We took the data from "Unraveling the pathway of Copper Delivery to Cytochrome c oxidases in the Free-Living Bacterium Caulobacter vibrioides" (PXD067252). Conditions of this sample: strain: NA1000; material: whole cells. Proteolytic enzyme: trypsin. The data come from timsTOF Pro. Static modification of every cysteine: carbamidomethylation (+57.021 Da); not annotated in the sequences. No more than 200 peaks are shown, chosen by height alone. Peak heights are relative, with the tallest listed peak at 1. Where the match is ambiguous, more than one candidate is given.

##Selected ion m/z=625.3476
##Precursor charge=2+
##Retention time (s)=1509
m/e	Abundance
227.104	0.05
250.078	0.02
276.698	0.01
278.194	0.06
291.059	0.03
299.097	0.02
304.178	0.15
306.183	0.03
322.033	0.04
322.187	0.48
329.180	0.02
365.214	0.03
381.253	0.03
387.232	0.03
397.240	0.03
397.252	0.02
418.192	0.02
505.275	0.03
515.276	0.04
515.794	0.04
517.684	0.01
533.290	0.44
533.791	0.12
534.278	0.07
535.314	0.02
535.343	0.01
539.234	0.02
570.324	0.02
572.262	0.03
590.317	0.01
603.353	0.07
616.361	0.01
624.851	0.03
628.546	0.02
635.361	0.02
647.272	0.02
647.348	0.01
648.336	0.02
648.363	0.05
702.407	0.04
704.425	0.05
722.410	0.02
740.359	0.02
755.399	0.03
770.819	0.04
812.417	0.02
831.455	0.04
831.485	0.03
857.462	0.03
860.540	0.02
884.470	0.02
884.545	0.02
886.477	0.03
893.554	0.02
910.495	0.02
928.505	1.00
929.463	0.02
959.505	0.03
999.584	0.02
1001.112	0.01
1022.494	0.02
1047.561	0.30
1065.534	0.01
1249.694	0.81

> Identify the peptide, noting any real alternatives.
ALHPEVVETVR
Assignment confidence: secure

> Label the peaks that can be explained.
y5 = 603.353 | y6 = 702.407 | y7 = 831.455 | y8 = 928.505 | y9^2 = 533.290 | b3 = 322.187 | b6 = 647.348 | y8-18 = 910.495 | y9-18 = 1047.561 | b3-18 = 304.178 | b8-18 = 857.462 | prec = 1249.694 | internal PE = 227.104 | y9^2 M+1 = 533.791

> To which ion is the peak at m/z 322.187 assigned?
The ion b3 gives the peak at m/z 322.187; it corresponds to the first 3 residues (ALH), charge 1+.

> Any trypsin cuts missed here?
No.